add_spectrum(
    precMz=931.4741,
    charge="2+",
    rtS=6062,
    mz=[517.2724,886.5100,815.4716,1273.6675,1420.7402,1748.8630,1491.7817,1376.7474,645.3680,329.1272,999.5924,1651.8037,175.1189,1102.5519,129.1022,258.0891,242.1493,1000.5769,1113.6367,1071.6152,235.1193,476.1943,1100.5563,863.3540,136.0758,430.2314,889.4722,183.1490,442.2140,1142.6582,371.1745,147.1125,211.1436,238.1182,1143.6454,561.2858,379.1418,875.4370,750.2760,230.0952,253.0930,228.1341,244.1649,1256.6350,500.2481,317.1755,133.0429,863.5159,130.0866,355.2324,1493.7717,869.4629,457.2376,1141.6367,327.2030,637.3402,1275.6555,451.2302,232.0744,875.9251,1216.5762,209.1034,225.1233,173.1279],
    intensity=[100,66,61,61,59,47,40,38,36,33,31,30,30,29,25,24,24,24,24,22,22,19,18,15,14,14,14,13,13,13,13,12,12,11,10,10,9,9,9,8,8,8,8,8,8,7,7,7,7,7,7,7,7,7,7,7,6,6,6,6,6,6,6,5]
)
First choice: IPC(+57.02)AFC(+57.02)NLAGLKPTSGR
ID confidence: near certain, 99%
Could also be: none in contention
PTMs: carbamidomethylation on C3 and carbamidomethylation on C6; Error: -0.1 ppm; Intensity explained: 67%; Cleavages seen: 12 of 16; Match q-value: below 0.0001; Measured neutral mass: 1860.934 Da; Residues whose order the peaks leave open: G10-L11, P13-G16
Matched peaks:
mz,ion
133.04,immonium C(cam)
175.12,y1
183.15,a2
211.14,b2
228.13,internal-NL
230.10,internal-PC(+57.02)-CO
232.07,internal-C(+57.02)A
242.15,internal-LAG
258.09,internal-PC(+57.02)
327.20,internal-KPT
329.13,internal-PC(+57.02)A
355.23,internal-LAGL
371.17,b3
379.14,internal-C(+57.02)AF
442.21,b4
476.19,internal-PC(+57.02)AF
500.25,y5-NH3
517.27,y5
637.34,y12(2+)
645.37,y6
815.47,y8
863.35,b7
886.51,y9
999.59,y10
1113.64,y11
1256.64,y12-NH3
1273.67,y12
1420.74,y13
1491.78,y14
1651.80,y15
1748.86,y16

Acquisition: Sampled organism(s): Schistosoma mansoni. Experimental condition: material: male head; time: adult, 45 days after mouse infection; sex: male. The digesting enzyme was trypsin.